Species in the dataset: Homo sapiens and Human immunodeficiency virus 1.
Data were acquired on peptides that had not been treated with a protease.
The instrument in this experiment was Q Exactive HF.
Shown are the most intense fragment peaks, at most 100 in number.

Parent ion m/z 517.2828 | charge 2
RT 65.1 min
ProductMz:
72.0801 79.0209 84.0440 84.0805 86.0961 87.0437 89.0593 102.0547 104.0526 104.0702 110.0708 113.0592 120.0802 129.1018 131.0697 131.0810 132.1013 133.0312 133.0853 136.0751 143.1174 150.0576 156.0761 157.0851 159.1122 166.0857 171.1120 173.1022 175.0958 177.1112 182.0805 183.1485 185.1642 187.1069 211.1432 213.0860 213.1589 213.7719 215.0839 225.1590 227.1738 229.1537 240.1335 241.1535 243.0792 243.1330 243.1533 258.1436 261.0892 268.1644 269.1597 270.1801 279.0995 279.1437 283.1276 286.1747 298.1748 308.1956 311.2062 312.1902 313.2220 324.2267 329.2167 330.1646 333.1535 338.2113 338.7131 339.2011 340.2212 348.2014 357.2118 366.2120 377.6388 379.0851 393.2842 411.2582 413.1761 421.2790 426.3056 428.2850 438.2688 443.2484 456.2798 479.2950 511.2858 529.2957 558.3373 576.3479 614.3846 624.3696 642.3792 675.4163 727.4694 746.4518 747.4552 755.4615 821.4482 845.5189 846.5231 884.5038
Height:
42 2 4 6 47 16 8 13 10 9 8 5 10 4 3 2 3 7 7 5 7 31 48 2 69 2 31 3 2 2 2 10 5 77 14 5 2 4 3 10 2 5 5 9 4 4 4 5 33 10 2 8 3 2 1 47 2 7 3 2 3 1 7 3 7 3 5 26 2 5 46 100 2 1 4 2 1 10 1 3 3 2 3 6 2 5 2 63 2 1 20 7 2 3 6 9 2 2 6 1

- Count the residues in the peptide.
  A total of 9 residues.

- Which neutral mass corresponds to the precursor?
  Subtract 1.00728 from the m/z and multiply the result by 2: 1032.551 Da.

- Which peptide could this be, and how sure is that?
  KAITDIIEM (0.98)

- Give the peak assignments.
  84.0440 immonium E-H2O, 84.0805 immonium K-NH3, 86.0961 immonium L/I, 102.0547 immonium E, 104.0526 immonium M, 150.0576 y1, 261.0892 y2-H2O, 279.0995 y2, 313.2220 b3, 511.2858 b5-H2O, 529.2957 b5, 614.3846 a6, 624.3696 b6-H2O, 642.3792 b6, 727.4694 a7, 755.4615 b7, 884.5038 b8

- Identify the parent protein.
  Rab5 GDP/GTP exchange factor (RABGEF1, Q9UJ41, Homo sapiens), residues 270 to 278.